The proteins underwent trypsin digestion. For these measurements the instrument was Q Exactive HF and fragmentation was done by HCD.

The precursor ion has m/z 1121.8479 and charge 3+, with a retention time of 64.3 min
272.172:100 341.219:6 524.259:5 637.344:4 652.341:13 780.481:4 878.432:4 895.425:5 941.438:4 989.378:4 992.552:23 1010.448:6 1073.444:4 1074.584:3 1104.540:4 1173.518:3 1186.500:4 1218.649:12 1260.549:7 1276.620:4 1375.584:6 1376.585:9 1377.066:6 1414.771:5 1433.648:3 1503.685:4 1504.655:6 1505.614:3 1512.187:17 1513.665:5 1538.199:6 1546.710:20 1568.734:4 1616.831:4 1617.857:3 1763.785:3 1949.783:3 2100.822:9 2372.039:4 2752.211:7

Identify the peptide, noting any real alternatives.
VQIPVSRPDPEPVSDNEEDSYDEEIHDPR
Est. probability: 99%

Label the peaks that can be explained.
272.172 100 y2+
341.219 6 b3+
524.259 5 y4+
637.344 4 y5+
652.341 13 int PVSRPD
780.481 4 b7+
878.432 4 unknown
895.425 5 y7+
941.438 4 unknown
989.378 4 unknown
992.552 23 b9+
1010.448 6 y8+
1073.444 4 y18++
1074.584 3 unknown
1104.540 4 unknown
1173.518 3 y9+
1186.500 4 y20++
1218.649 12 b11+
1260.549 7 y10+
1276.620 4 unknown
1375.584 6 y11+
1376.585 9 y11+ iso1
1377.066 6 unknown
1414.771 5 b13+
1433.648 3 unknown
1503.685 4 unknown
1504.655 6 unknown
1505.614 3 unknown
1512.187 17 unknown
1513.665 5 unknown
1538.199 6 unknown
1546.710 20 unknown
1568.734 4 unknown
1616.831 4 b15+
1617.857 3 unknown
1763.785 3 unknown
1949.783 3 y16+
2100.822 9 unknown
2372.039 4 unknown
2752.211 7 unknown

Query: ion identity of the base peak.
That's y2+ at m/z 272.172, in other words the last 2 residues (PR), charge 1+.

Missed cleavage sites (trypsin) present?
No missed cleavages.

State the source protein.
Tight junction protein 1 (TJP1, Q07157), residues 112 to 140.

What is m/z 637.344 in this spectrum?
m/z 637.344 is y5+: the last 5 residues (IHDPR), charge 1+.